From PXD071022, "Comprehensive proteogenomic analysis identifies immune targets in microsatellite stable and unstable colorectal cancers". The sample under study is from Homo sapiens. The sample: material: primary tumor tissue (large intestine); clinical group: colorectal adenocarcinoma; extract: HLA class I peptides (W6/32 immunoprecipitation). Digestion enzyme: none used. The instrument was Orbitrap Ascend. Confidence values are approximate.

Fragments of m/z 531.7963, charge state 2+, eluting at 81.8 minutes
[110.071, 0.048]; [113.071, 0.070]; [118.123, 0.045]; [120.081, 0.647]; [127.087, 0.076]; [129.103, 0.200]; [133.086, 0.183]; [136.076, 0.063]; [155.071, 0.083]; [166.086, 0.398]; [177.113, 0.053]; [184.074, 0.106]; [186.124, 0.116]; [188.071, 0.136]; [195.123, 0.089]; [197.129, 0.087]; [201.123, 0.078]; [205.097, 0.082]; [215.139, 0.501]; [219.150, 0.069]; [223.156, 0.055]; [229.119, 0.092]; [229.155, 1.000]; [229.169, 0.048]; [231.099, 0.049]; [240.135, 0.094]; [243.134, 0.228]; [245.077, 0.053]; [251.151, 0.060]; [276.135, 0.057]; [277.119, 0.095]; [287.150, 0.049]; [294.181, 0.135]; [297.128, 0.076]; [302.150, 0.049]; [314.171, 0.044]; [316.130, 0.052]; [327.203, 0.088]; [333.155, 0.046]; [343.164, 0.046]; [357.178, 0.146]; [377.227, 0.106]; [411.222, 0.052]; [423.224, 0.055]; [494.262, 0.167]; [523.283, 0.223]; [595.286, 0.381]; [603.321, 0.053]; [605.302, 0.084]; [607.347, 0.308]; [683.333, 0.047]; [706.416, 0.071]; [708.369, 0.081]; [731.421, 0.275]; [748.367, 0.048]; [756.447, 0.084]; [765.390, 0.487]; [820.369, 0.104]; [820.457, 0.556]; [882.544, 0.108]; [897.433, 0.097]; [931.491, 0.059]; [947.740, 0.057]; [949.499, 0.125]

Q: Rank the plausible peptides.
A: LENVLAEKF
P(correct): 99%

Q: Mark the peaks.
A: 166.09: y1 | 294.18: y2 | 423.22: y3 | 494.26: y4 | 607.35: y5 | 706.42: y6 | 820.46: y7 | 949.50: y8 | 243.13: b2 | 357.18: b3 | 931.49: y8-H2O | 215.14: a2 | 523.28: precursor-NH3^2 | 314.17: int. LAE | 327.20: int. NVL | 343.16: int. ENV | 120.08: imm. F

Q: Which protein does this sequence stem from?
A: Ninein (NIN, Q8N4C6), residues 508 to 516.